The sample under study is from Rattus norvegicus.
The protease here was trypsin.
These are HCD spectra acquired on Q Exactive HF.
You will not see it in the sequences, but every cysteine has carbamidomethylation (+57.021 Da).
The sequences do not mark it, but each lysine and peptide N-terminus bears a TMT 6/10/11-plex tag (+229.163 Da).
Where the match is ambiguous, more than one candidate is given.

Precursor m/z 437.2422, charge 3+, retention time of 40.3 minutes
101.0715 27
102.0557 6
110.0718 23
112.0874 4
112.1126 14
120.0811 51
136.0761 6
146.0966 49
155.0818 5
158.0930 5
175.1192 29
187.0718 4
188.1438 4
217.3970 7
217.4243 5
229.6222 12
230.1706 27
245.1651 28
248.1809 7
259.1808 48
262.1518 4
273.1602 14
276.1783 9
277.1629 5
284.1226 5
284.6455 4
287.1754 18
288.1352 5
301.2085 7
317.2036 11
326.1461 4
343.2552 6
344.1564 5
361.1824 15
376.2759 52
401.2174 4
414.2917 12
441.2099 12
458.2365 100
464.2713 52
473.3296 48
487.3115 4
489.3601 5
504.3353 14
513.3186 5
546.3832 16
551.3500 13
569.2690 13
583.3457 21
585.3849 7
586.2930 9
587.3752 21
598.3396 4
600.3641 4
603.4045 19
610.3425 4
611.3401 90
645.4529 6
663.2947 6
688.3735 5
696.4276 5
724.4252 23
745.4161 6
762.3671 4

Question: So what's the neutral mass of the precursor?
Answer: 1308.705 Da; that is (m/z − 1.00728) times 3.

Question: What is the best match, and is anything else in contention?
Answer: SFFLQPGER
ID confidence: 99%

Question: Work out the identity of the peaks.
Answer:
m/z 175.1192: y1 +R
m/z 361.1824: y3 +GE
m/z 458.2365: y4 +P
m/z 229.6222: y4^2
m/z 586.2930: y5 +Q
m/z 317.2036: b1 +S
m/z 464.2713: b2 +F
m/z 611.3401: b3 +F
m/z 724.4252: b4 +L
m/z 158.0930: y1-17
m/z 344.1564: y3-17
m/z 441.2099: y4-17
m/z 569.2690: y5-17
m/z 284.6455: y5-18^2
m/z 583.3457: a3
m/z 696.4276: a4
m/z 155.0818: internal PG
m/z 187.0718: internal GE
m/z 284.1226: internal PGE
m/z 101.0715: immonium Q
m/z 102.0557: immonium E
m/z 112.0874: immonium R-17
m/z 120.0811: immonium F
m/z 230.1706: whole tag

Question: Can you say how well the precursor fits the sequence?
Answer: Computed m/z 437.2416, giving +1.4 ppm error.

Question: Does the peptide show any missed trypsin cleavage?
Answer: Count: 0.